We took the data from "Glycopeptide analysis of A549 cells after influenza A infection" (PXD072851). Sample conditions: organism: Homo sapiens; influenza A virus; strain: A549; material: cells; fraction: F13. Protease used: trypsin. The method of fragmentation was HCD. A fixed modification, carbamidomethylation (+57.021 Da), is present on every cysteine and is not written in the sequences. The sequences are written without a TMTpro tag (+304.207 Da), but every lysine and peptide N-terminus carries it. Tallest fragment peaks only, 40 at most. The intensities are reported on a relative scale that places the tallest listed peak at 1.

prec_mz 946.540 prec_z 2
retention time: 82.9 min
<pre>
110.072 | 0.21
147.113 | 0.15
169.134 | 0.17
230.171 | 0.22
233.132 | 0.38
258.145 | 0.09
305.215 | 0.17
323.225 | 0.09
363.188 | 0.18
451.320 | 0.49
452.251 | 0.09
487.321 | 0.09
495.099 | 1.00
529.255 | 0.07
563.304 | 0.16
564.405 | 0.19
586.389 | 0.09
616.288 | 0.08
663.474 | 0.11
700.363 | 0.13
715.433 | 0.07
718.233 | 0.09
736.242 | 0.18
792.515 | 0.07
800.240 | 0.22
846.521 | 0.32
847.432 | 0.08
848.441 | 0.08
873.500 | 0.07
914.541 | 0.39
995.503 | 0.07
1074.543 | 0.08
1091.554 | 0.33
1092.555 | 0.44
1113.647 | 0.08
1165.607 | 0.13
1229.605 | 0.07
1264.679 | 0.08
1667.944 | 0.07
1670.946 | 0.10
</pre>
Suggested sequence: M[Oxidation]VVESAYEVIK
ID confidence: 0.99
Other candidates: -
Chemical formula: C73[13C]14H144N14[15N]4O25S
Backbone bonds with an ion: 6 of 10
Taxon: Homo sapiens
Observed mass: 1891.065 Da
Marked peaks:
y1: 451.32
y2: 564.41
y3: 663.47
y4: 792.52
y7: 1113.65
b1: 452.25
b8: 1229.61
b2-CH4SO: 487.32
b3-CH4SO: 586.39
b4-CH4SO: 715.43
b6-CH4SO: 873.50
b8-CH4SO: 1165.61
b9-CH4SO: 1264.68
parent-CH4SO++: 914.54
cleaved tag: 305.22